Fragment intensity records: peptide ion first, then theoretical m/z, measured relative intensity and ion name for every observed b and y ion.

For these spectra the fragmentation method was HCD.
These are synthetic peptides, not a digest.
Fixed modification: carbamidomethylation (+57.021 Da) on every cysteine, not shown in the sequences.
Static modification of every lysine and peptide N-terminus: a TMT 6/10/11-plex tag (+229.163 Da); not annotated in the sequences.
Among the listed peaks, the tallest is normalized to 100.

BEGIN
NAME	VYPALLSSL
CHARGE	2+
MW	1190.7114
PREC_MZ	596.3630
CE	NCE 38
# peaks
660.392 100 b(4)
773.476 95 b(5)
492.302 42 b(2)
219.134 25 y(2)
329.239 17 b(1)
132.102 13 y(1)
886.560 10 b(6)
306.166 5 y(3)
589.355 5 b(3)
973.592 4 b(7)
END

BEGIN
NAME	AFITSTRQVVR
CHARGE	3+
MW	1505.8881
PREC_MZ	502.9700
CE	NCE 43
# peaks
448.276 100 b(2)
175.119 92 y(1)
301.207 44 b(1)
561.360 36 b(3)
503.798 28 b(7)++
501.314 23 y(4)
567.827 23 b(8)++
603.851 22 y(10)++
373.256 11 y(3)
617.361 11 b(9)++
662.407 11 b(4)
274.187 10 y(2)
666.896 6 b(10)++
423.251 5 y(7)++
530.317 5 y(9)++
749.440 5 b(5)
473.775 4 y(8)++
379.735 3 y(6)++
850.487 3 b(6)
329.211 2 y(5)++
845.495 2 y(7)
758.463 1 y(6)
946.543 1 y(8)
END

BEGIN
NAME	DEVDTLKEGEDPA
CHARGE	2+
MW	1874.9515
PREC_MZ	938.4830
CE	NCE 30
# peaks
845.433 100 b(11)++
688.335 9 b(4)
787.919 9 b(10)++
694.887 8 b(8)++
345.197 5 b(1)
474.240 5 b(2)
630.366 5 b(7)++
187.108 2 y(2)
573.308 2 b(3)
723.398 2 b(9)++
789.383 2 b(5)
902.467 2 b(6)
1188.631 2 y(9)
893.959 1 b(12)++
974.499 1 y(7)
1531.769 1 y(12)
END

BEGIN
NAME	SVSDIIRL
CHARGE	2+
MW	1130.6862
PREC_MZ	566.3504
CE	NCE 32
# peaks
618.330 100 b(4)
514.371 63 y(4)
731.414 44 b(5)
500.803 31 b(7)++
844.498 17 b(6)
401.287 13 y(3)
317.202 7 b(1)
815.499 6 y(7)
416.271 5 b(2)
288.203 3 y(2)
503.303 3 b(3)
629.398 2 y(5)
132.102 1 y(1)
END

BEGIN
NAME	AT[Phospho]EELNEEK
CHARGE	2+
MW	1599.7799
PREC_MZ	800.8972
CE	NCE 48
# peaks
301.207 100 b(1)
376.276 82 y(1)
505.318 43 y(2)
748.404 17 y(4)
634.361 16 y(3)
861.488 10 y(5)
990.531 4 y(6)
1119.573 4 y(7)
END

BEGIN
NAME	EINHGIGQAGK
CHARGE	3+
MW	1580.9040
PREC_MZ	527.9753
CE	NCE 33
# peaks
390.714 100 b(5)++
689.414 50 y(5)
504.334 32 y(3)
362.203 26 b(4)++
447.256 23 b(6)++
433.297 22 y(2)
539.796 21 b(8)++
586.340 21 b(3)
376.276 16 y(1)
475.766 16 b(7)++
632.393 11 y(4)
575.314 8 b(9)++
859.520 8 y(7)
723.399 7 b(4)
802.498 7 y(6)
498.793 6 y(8)++
472.297 5 b(2)
780.420 5 b(5)
359.213 3 b(1)
END

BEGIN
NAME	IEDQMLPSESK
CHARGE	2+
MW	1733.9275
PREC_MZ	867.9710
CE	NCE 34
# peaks
776.435 100 y(5)
587.324 70 b(3)
959.507 45 b(6)
846.423 40 b(5)
463.308 30 y(2)
343.254 20 b(1)
376.276 20 y(1)
472.297 20 b(2)
715.382 20 b(4)
889.519 20 y(6)
1148.618 15 y(8)
1020.560 10 y(7)
1263.645 10 y(9)
1392.688 10 y(10)
679.382 5 y(4)
1272.634 5 b(9)
END

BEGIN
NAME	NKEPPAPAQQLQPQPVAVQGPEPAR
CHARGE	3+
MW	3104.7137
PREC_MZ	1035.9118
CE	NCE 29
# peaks
1345.722 100 y(13)
760.435 51 b(10)++
1120.611 45 y(11)
881.007 42 b(12)++
830.514 35 b(3)
816.977 33 b(11)++
1095.656 29 b(6)
696.406 26 b(9)++
548.332 20 b(6)++
1473.781 12 y(14)
632.377 10 b(8)++
924.490 10 y(9)
415.760 8 b(3)++
626.326 8 y(6)
754.384 8 y(7)
1761.006 8 b(12)
1586.865 7 y(15)
343.209 6 y(3)
464.287 6 b(4)++
673.365 6 y(13)++
1263.746 6 b(8)
1391.805 6 b(9)
560.809 5 y(11)++
853.453 5 y(8)
1248.670 5 y(12)
701.471 4 b(2)
993.562 4 b(14)++
1519.863 4 b(10)
1632.947 4 b(11)
569.304 3 y(5)
927.566 3 b(4)
1138.611 3 y(22)++
344.213 2 b(1)
596.858 2 b(7)++
1023.558 2 y(10)
1714.923 2 y(16)
175.119 1 y(1)
512.813 1 b(5)++
END

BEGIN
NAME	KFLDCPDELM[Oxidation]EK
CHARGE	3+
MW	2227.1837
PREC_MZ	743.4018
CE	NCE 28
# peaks
481.807 100 b(4)++
667.863 46 b(7)++
732.384 45 b(8)++
561.823 24 b(5)++
788.926 21 b(9)++
376.276 13 y(1)
505.318 13 y(2)
652.354 12 y(3)
553.784 9 y(7)++
424.294 8 b(3)++
765.438 7 y(4)
962.608 7 b(4)
894.480 6 y(5)
1266.591 6 y(8)
367.752 5 b(2)++
862.444 4 b(10)++
294.218 3 b(1)++
610.349 3 b(6)++
1009.507 3 y(6)
1106.560 3 y(7)
1122.638 3 b(5)
587.428 2 b(1)
633.799 2 y(8)++
926.965 2 b(11)++
END

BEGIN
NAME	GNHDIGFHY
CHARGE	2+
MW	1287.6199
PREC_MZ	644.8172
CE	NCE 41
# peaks
653.320 100 b(4)
327.164 68 b(4)++
401.235 29 b(2)
823.426 28 b(6)
319.140 25 y(2)
538.294 17 b(3)
766.405 13 b(5)
412.217 12 b(6)++
287.192 7 b(1)
970.494 4 b(7)
383.706 3 b(5)++
182.081 1 y(1)
466.208 1 y(3)
523.230 1 y(4)
END

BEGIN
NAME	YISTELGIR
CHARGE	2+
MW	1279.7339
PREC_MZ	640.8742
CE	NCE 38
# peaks
175.119 100 y(1)
823.440 96 b(5)
393.234 85 b(1)
458.309 82 y(4)
993.545 66 b(7)
888.515 54 y(8)
775.431 46 y(7)
506.318 36 b(2)
694.397 27 b(4)
936.524 26 b(6)
593.350 23 b(3)
688.399 12 y(6)
345.224 10 y(3)
288.203 5 y(2)
587.351 5 y(5)
END

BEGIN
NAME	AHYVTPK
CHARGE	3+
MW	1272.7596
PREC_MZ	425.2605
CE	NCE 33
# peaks
438.266 100 b(2)
473.328 92 y(2)
376.276 37 y(1)
301.168 36 b(3)++
601.330 34 b(3)
237.168 28 y(2)++
574.376 25 y(3)
219.637 11 b(2)++
301.207 10 b(1)
350.703 10 b(4)++
700.398 6 b(4)
673.445 5 y(4)
401.226 4 b(5)++
287.692 2 y(3)++
801.446 1 b(5)
END